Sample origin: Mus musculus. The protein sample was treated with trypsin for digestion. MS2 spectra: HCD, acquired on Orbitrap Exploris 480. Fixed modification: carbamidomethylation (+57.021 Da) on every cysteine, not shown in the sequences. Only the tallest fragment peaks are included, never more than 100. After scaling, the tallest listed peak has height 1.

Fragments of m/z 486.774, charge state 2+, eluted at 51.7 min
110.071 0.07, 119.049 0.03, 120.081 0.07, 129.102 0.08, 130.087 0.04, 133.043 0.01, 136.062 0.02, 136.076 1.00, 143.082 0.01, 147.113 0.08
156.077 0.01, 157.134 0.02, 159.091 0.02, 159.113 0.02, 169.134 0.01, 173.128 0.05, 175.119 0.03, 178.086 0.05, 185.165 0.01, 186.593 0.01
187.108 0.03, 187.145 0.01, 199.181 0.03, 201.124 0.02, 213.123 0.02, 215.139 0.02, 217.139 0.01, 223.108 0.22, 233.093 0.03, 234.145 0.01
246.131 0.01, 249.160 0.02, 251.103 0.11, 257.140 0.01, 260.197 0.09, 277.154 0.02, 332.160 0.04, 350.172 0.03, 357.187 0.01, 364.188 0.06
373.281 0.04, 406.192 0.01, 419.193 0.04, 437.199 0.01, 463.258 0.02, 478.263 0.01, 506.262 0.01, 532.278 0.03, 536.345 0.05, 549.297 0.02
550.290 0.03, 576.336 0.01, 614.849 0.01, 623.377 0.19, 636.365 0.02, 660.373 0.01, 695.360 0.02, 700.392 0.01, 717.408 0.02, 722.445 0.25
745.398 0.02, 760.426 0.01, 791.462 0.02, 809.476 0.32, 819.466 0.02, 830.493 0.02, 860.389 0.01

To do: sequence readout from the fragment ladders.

The precursor at m/z 486.774 with charge 2+ has a neutral mass of 971.533 Da.

Beginning at water plus a proton (19.018), read the y ions from the C-terminus:
y1 147.113: +128.095 = K
y2 260.197: +113.084 = L/I
y3 373.281: +113.084 = L/I
y4 536.345: +163.064 = Y
y5 623.377: +87.032 = S
y6 722.445: +99.068 = V
y7 809.476: +87.031 = S
Subtract the last y ion from the whole peptide (MH+): 163.06 = Y

Starting from a proton (1.007), the b series reads from the N-terminus:
b2 251.103: +250.096 = possibly S + Y
b3 350.172: +99.069 = V
b4 437.199: +87.027 = S

The spectrum is assigned to YSVSYLLK, calculated mass 971.533 Da. The ladders do not distinguish L from I.

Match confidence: 0.99
Peak identities:
- 136.076: immonium Y
- 809.476: y7
- 722.445: y6
- 223.108: a2
- 623.377: y5
- 251.103: b2
- 260.197: y2
- 147.113: y1
- 129.102: y1-H2O
- 364.188: SYL internal
- 536.345: y4
- 332.160: b3-H2O
- 373.281: y3
- 419.193: b4-H2O
- 130.087: y1-NH3
- 187.108: SV internal
- 233.093: b2-H2O
- 350.172: b3
- 463.258: VSYL internal
- 249.160: YL-CO internal
- 791.462: y7-H2O
- 277.154: YL internal
- 159.113: SV-CO internal
- 437.199: b4
- 478.263: parent-NH3^2+